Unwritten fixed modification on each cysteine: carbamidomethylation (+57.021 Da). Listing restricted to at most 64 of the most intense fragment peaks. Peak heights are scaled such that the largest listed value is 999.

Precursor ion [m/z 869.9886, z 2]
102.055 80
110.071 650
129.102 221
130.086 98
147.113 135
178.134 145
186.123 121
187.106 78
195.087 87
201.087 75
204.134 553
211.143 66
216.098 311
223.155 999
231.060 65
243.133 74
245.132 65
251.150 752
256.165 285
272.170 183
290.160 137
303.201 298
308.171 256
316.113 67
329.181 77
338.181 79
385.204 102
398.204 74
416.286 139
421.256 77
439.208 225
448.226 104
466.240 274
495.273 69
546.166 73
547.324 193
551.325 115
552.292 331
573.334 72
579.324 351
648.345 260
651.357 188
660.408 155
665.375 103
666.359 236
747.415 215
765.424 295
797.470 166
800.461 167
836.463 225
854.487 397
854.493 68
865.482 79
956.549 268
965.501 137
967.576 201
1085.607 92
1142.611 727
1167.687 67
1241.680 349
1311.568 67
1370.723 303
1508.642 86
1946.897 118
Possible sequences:
1) AALIEVGEGVNLSTIPR 99%
Modifications: none
Chemical formula: C76H131N21O25
Calculated mass: 1737.9625 Da
Explained intensity: 19%
Precursor neutral mass: 1737.963 Da
Residues whose order the peaks leave open: A1-L3, G7-E8, G9-V10, N11-L12, S13-I15, P16-R17
Matched peaks: y11 (1142.611), y12 (1241.680), y13 (1370.723), b3 (256.165), y9 (956.549), y2 (272.170), y7 (800.461), immonium E (102.055), y5 (573.334)

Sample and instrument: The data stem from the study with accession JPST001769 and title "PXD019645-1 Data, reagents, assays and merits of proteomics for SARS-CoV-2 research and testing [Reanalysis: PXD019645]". Proteins were cut into peptides with trypsin. Acquired on Orbitrap Fusion Lumos.